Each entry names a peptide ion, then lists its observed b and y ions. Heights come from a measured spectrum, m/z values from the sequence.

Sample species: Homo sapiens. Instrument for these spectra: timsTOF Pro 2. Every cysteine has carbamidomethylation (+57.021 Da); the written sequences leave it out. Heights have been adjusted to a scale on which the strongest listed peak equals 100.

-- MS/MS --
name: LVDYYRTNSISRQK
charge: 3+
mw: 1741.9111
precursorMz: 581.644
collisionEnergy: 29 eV
[765.887:100] = y12++
[815.421:23] = y13++
[259.656:17] = y4++
[556.772:14] = b9++
[708.373:14] = y11++
[626.841:12] = y10++
[545.310:10] = y9++
[328.187:10] = b3
[798.910:9] = b13++
[933.511:9] = y8
[631.389:5] = y5
[1225.621:5] = b10
[518.305:5] = y4
[734.881:4] = b12++
[718.421:2] = y6

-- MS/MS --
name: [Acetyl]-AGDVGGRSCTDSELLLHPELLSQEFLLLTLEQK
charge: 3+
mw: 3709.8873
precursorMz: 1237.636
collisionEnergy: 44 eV
[1239.600:100] = b23++
[905.923:68] = b17++
[780.852:63] = b15++
[844.514:31] = y7
[1118.453:23] = b11

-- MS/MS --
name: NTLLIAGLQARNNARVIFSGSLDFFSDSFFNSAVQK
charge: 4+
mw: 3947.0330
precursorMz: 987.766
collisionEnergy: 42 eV
[793.420:100] = y7
[442.266:98] = b4
[1376.648:98] = y12
[1213.169:82] = b23++
[626.387:80] = b6
[853.495:75] = b16++
[924.551:70] = b9
[1155.656:60] = b22++
[1027.521:59] = y9
[445.277:56] = y4
[646.352:51] = y6
[762.362:48] = y13++
[275.171:45] = y2
[940.489:42] = y8
[532.309:36] = y5
[1142.548:31] = y10
[1229.580:18] = y11
[1286.703:9] = b24++

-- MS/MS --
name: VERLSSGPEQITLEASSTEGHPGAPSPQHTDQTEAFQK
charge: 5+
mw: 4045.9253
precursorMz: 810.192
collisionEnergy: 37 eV
[542.275:100] = b10++
[649.341:54] = b12++
[478.246:47] = b9++
[1297.675:44] = b12
[385.219:40] = b3
[598.817:39] = b11++
[498.303:38] = b4
[723.367:37] = y6
[966.453:37] = y8
[849.439:35] = b16++
[919.937:33] = y17++
[1083.543:33] = b10
[758.855:29] = y13++
[1196.627:29] = b11
[807.381:29] = y14++
[1429.671:29] = y12
[955.484:28] = b9
[1204.559:17] = y10
[1067.500:17] = y9
[729.389:15] = b7
[1217.596:4] = b24++

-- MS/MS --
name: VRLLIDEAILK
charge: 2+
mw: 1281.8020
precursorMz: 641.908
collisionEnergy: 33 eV
[1136.704:100] = b10
[444.318:94] = y4
[1023.620:86] = b9
[573.361:77] = y5
[839.499:72] = b7
[914.556:68] = y8
[260.197:61] = y2
[710.456:54] = b6
[910.536:50] = b8
[1027.640:37] = y9
[801.472:23] = y7

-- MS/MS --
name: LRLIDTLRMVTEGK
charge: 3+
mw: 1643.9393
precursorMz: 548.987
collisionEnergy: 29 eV
[721.413:100] = b12++
[656.892:78] = b11++
[556.834:76] = b9++
[712.435:73] = b6
[606.368:65] = b10++
[749.924:65] = b13++
[611.388:60] = b5
[533.293:49] = y5
[664.333:47] = y6
[631.842:45] = y11++
[825.519:43] = b7
[517.787:43] = y9++
[496.361:37] = b4
[1034.566:24] = y9
[688.384:17] = y12++

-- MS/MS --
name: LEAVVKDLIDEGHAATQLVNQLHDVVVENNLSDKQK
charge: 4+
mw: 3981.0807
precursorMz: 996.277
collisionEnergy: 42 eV
[745.896:100] = b14++
[1282.689:79] = b12
[718.409:72] = y6
[1174.606:70] = y10
[640.403:60] = b6
[1040.045:54] = y18++
[413.239:54] = b4
[1246.659:43] = y22++
[1096.587:41] = y19++
[832.452:41] = y7
[1454.282:31] = b27++
[755.430:26] = b7

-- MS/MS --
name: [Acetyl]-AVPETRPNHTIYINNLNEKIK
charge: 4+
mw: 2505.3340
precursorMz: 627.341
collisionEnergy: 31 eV
[972.547:100] = y8
[486.777:85] = y8++
[824.926:84] = b14++
[439.219:70] = b4
[731.917:69] = y12++
[624.851:66] = y10++
[260.197:64] = y2
[793.420:64] = b7
[881.947:63] = b15++
[681.393:60] = y11++
[629.831:59] = b11++
[744.461:58] = y6
[517.334:48] = y4
[543.319:48] = y9++
[388.292:45] = y3
[631.377:45] = y5
[1147.616:44] = y19++
[696.367:38] = b6
[1248.695:34] = y10
[1085.631:30] = y9
[858.504:30] = y7
[938.489:23] = b16++
[573.289:7] = b10++

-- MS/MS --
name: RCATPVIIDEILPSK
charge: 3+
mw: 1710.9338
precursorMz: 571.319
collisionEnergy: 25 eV
[685.345:100] = b6
[331.198:79] = y3
[489.224:72] = b4
[801.435:69] = y7
[343.176:67] = b6++
[514.305:54] = y9++
[456.260:51] = b8++
[388.176:50] = b3
[634.837:49] = b11++
[1027.603:45] = y9
[399.718:44] = b7++
[513.774:44] = b9++
[457.763:43] = y8++
[914.519:41] = y8
[557.366:40] = y5
[444.282:38] = y4
[401.221:33] = y7++
[578.295:31] = b10++
[686.408:30] = y6
[798.429:30] = b7
[783.421:20] = b14++
[1126.672:20] = y10
[612.366:17] = y11++
[1268.667:14] = b11

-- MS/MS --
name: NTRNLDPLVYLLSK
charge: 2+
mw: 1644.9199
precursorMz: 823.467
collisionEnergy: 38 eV
[234.145:100] = y2
[460.313:69] = y4
[372.199:44] = b3
[623.376:39] = y5
[714.353:35] = b6
[1160.693:33] = y10
[932.582:32] = y8
[1023.558:26] = b9
[1186.621:15] = b10

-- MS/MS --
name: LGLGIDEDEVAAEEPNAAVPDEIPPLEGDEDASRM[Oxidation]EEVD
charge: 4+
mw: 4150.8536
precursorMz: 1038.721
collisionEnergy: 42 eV
[1129.984:100] = y20++
[1179.518:98] = y21++
[1250.555:68] = y23++
[638.234:63] = y5
[698.372:61] = b7
[1041.510:59] = b10
[902.881:58] = y16++
[569.329:47] = b6
[1183.584:46] = b12
[952.404:46] = y8
[1215.037:37] = y22++
[942.441:37] = b9
[794.335:34] = y6
[1067.431:33] = y9
[1312.627:32] = b13
[1196.474:29] = y10
[1081.458:28] = y19++
[233.113:27] = y2
[881.367:27] = y7
[1441.669:22] = b14
[1112.547:19] = b11
[959.423:15] = y17++
[454.302:12] = b5

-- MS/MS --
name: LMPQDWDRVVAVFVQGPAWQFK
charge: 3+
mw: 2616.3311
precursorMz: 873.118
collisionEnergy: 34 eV
[833.430:100] = y7
[653.851:88] = y11++
[294.181:69] = y2
[530.782:65] = y9++
[892.961:65] = b15++
[689.369:63] = y12++
[779.398:62] = b13++
[481.248:59] = y8++
[571.277:59] = b9++
[620.811:58] = b10++
[828.932:56] = b14++
[961.489:54] = y8
[656.329:51] = b11++
[705.864:51] = b12++
[1236.120:49] = b21++
[776.409:46] = y6
[1162.586:42] = b20++
[608.319:40] = y4
[1060.557:34] = y9
[1187.111:33] = y20++
[1311.651:32] = b11
[921.472:31] = b16++
[1410.720:29] = b12
[245.132:23] = b2
[1240.614:23] = b10
[924.002:22] = y16++
[604.317:10] = y10++
[1207.626:9] = y10
[1557.788:5] = b13

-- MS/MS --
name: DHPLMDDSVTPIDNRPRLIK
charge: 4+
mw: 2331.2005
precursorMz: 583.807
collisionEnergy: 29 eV
[611.375:100] = y10++
[661.899:45] = y11++
[463.230:25] = b4
[911.356:22] = b8
[556.240:18] = b10++
[448.793:16] = y7++
[506.307:13] = y8++
[594.270:11] = b5
[824.324:10] = b7
[1011.606:10] = y8
[711.433:9] = y12++
[562.849:9] = y9++
[1111.472:9] = b10
[412.666:8] = b7++
[754.949:8] = y13++
[869.976:8] = y15++
[626.435:7] = y5
[709.297:6] = b6
[456.182:6] = b8++
[253.093:6] = b2
[1010.425:2] = b9